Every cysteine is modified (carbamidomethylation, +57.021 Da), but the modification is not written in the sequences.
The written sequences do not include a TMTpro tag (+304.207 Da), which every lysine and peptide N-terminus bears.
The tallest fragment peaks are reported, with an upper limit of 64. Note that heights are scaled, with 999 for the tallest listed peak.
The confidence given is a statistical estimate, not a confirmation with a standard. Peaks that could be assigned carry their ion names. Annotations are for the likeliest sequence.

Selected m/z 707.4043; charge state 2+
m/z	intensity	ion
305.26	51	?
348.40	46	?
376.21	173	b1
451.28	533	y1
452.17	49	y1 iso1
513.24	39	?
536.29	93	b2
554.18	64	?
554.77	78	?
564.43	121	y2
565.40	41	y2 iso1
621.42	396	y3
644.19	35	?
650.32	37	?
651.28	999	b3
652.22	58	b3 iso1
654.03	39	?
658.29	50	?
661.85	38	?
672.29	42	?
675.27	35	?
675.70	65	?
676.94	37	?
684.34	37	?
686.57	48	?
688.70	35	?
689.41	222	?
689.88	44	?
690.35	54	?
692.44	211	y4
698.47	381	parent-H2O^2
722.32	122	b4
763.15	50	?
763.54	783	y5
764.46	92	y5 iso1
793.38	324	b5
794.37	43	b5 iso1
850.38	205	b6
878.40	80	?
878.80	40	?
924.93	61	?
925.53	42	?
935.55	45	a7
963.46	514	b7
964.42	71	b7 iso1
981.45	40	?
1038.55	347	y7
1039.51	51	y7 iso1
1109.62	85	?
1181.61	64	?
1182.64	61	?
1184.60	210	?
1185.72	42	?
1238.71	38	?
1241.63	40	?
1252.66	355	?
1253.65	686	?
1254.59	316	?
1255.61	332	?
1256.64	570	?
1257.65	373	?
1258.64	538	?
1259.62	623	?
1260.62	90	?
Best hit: ACDAAGIK (confident, 99%)
Modifications: only the fixed ones
Chemical formula: C48[13C]14H106N12[15N]4O18S
Monoisotopic mass: 1412.7943 Da
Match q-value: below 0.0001
Source protein: L-arabinose-binding periplasmic protein AraF (KY5_6183, A0A291QHL6)
Location: 358-365
Precursor neutral mass: 1412.794 Da
Stretches of unproven order: none

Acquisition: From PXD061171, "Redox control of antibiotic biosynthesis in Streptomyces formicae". Species of origin: Streptomyces formicae. Cleaved with trypsin. MS2 spectra: CID, acquired on Orbitrap Eclipse. Expect fragment mass errors of up to 0.5 m/z.